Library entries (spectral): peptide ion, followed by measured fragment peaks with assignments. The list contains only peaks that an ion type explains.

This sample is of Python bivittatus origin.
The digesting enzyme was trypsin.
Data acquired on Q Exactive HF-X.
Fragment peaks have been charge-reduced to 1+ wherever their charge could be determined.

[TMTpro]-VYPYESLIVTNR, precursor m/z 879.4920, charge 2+
136.076 2 imm(Y)
158.092 2 y1-NH3+
175.119 10 y1+
272.135 3 y2-NH3+
289.162 2 y2+
305.214 14 whole tag
373.183 2 y3-NH3+
376.288 17 a1+
390.166 4 int(PYE)
390.209 3 y3+
404.283 40 b1+
477.198 2 int(PYES)
489.278 4 y4+
539.351 3 a2+
567.347 23 b2+
590.282 3 int(PYESL)
602.363 3 y5+
703.368 3 int(PYESLI)
802.479 13 y7+
827.461 3 b4+
870.483 3 prec-H2O++
931.519 3 y8+
956.504 5 b5+
1025.526 6 b6-H2O+
1043.537 6 b6+
1094.584 4 y9+
1138.611 2 b7-H2O+
1156.621 5 b7+
1174.609 2 y10-NH3+
1191.637 37 y10+
1269.706 2 b8+
1336.681 4 y11-H2O+
1354.701 34 y11+
1757.972 100 prec+
Confidence: firm

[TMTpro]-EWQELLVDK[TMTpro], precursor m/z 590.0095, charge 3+
159.092 13 imm(W)
185.165 9 int(LV-CO)
213.160 3 int(LV)
215.139 4 int(EL-CO)
243.134 3 int(EL)
258.108 8 int(QE)
305.214 14 whole tag
315.145 5 int(WQ)
434.257 50 b1+
444.188 3 int(WQE)
451.320 62 y1+
566.347 100 y2+
592.343 4 a2+
620.336 61 b2+
665.415 62 y3+
720.400 7 a3+
748.394 63 b3+
778.499 19 y4+
849.440 5 a4+
877.437 69 b4+
878.440 76 b4+ isotope
990.522 20 b5+
1103.603 5 b6+
Confidence: firm

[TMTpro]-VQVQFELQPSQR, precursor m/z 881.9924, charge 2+
120.081 2 imm(F)
175.119 10 y1+
286.151 2 y2-NH3+
303.178 2 y2+
305.214 12 whole tag
373.184 1 y3-NH3+
376.288 11 a1+
404.283 23 b1+
470.236 8 y4-NH3+
487.262 14 y4+
504.347 2 a2+
532.342 16 b2+
598.296 1 y5-NH3+
603.414 2 a3+
615.321 4 y5+
631.410 9 b3+
728.405 12 y6+
759.468 8 b4+
857.448 5 y7+
872.991 2 prec-H2O++
873.484 3 prec-NH3++
906.537 4 b5+
1004.514 8 y8+
1035.580 9 b6+
1114.566 2 y9-H2O+
1115.554 2 y9-NH3+
1132.573 11 y9+
1148.663 6 b7+
1231.642 12 y10+
1276.722 6 b8+
1341.696 2 y11-H2O+
1342.676 5 y11-NH3+
1359.702 23 y11+
1762.976 100 prec+
Confidence: firm

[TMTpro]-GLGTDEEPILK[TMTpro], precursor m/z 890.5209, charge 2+
183.150 1 int(PI-CO)
211.144 1 int(PI)
305.215 8 whole tag
362.236 10 b1+
447.326 4 a2+
451.321 31 y1+
475.321 9 b2+
532.342 4 b3+
564.405 19 y2+
605.394 1 a4+
633.390 5 b4+
677.489 2 y3+
748.417 20 b5+
774.542 40 y4+
849.466 2 a6+
877.459 12 b6+
885.573 2 y5-H2O+
903.585 5 y5+
978.508 6 a7+
988.494 2 b7-H2O+
1006.503 36 b7+
1014.614 3 y6-H2O+
1032.627 9 y6+
1103.555 6 b8+
1147.656 3 y7+
1188.644 4 a9+
1198.629 1 b9-H2O+
1216.641 14 b9+
1248.702 2 y8+
1301.733 1 a10+
1305.724 5 y9+
1329.724 11 b10+
1418.807 2 y10+
1780.037 100 prec+
Confidence: firm